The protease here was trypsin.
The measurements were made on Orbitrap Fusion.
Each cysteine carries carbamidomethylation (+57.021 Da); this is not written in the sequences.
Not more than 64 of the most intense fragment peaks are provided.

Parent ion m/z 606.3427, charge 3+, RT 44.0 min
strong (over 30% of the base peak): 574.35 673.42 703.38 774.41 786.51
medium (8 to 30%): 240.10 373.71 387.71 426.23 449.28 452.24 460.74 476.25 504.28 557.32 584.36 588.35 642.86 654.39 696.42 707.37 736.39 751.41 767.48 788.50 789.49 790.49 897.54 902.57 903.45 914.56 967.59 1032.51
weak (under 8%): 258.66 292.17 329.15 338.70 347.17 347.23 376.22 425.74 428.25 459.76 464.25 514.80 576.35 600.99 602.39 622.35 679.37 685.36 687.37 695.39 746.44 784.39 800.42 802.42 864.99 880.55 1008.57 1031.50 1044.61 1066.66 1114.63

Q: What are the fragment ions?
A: 347.17 [internal QFA] | 347.23 [y3] | 387.71 [b7²⁺] | 428.25 [b4] | 449.28 [y8-NH3²⁺] | 452.24 [b8²⁺] | 574.35 [y5] | 622.35 [y11-H2O²⁺] | 673.42 [y6] | 679.37 [b12²⁺] | 685.36 [b6-H2O] | 695.39 [y12²⁺] | 703.38 [b6] | 774.41 [b7] | 786.51 [y7] | 864.99 [y15-NH3²⁺] | 897.54 [y8-NH3] | 903.45 [b8] | 914.56 [y8] | 1031.50 [b9] | 1114.63 [y10]

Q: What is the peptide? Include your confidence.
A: ADLKQFAEQLVNLTVK, 0.99

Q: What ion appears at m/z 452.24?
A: What appears at m/z 452.24 is b8²⁺, namely the first 8 residues (ADLKQFAE), charge 2+.